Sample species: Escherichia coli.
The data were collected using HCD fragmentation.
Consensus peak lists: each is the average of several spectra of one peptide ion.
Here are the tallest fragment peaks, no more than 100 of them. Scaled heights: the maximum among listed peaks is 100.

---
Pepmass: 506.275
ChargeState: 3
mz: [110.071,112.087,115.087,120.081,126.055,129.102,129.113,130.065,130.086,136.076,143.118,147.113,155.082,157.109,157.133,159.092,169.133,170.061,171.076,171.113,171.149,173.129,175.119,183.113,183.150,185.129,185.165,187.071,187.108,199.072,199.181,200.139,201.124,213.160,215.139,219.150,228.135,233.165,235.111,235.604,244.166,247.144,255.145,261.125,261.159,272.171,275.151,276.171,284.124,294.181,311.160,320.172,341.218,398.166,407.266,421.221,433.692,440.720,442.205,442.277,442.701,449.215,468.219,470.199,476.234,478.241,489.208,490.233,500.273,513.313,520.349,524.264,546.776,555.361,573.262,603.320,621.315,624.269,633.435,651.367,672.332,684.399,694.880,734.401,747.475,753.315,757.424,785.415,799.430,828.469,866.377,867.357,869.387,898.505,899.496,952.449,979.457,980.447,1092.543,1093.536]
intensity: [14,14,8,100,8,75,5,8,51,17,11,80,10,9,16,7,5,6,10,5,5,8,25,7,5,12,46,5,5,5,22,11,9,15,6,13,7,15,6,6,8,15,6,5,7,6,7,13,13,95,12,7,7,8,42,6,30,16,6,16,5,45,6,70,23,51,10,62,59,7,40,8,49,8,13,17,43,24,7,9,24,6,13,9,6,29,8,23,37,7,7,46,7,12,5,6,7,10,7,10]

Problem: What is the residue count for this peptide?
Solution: 13 amino acid residues.

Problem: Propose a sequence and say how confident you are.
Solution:
#1 QSDRPGENILLFK: 99%

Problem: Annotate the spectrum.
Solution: 112.087 imm. R-NH3, 120.081 imm. F, 129.102 y(1)-H2O, 129.113 imm. R, 130.086 y(1)-NH3, 147.113 y(1), 155.082 int. PG, 187.071 int. GE, 199.072 b(2)-NH3, 200.139 int. NI-CO, 228.135 int. NI, 233.165 int. LF-CO, 235.111 b(4)-H2O^2, 235.604 b(4)-NH3^2, 261.159 int. LF, 276.171 y(2)-H2O, 284.124 int. PGE, 294.181 y(2), 341.218 int. NIL, 398.166 int. PGEN, 407.266 y(3), 433.692 b(8)-H2O^2, 442.701 b(8)^2, 470.199 b(4)-NH3, 490.233 b(9)-H2O^2, 500.273 precursor-H2O^3, 520.349 y(4), 546.776 b(10)-H2O^2, 603.320 b(11)-H2O^2, 624.269 b(6)-NH3, 633.435 y(5), 651.367 y(11)^2, 694.880 y(12)^2, 747.475 y(6), 753.315 b(7)-NH3, 866.377 b(8)-H2O, 867.357 b(8)-NH3, 979.457 b(9)-H2O, 980.447 b(9)-NH3, 1092.543 b(10)-H2O, 1093.536 b(10)-NH3

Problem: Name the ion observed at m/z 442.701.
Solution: m/z 442.701 is assigned as b(8)^2, that is, the first 8 residues (QSDRPGEN), charge 2+.